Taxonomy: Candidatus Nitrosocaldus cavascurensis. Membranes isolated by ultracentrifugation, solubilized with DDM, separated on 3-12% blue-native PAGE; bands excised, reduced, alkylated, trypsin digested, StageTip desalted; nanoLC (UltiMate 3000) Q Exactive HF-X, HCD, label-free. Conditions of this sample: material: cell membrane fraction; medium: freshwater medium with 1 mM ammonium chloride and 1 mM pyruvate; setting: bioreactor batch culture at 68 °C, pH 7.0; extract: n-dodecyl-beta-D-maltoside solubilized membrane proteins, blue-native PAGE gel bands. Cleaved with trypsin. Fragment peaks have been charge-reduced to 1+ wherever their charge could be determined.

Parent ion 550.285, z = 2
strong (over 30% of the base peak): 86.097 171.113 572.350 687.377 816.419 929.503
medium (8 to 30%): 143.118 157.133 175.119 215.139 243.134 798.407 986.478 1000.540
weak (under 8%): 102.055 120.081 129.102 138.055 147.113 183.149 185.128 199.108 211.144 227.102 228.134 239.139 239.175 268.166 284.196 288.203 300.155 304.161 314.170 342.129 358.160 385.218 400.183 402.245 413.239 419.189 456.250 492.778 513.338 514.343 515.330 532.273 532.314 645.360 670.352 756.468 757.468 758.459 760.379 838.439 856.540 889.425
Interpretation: LPEDIIDER
Est. probability: 0.99
Intensity explained: 22% | Protein match: Putative electron-transfer flavoprotein /FAD-dependent / fixCX-like protein (fixC, A0A2K5AT32) | Position in protein: 204-212 | Organism: Candidatus Nitrosocaldus
Assigned peaks:
y1: 175.119
y2: 304.161
y3: 419.189
y4: 532.273
y5: 645.360
y6: 760.379
y7: 889.425
y8: 986.478
b2: 211.144
a2: 183.149
PED internal: 342.129
EDI internal: 358.160
imm. L/I: 86.097
imm. E: 102.055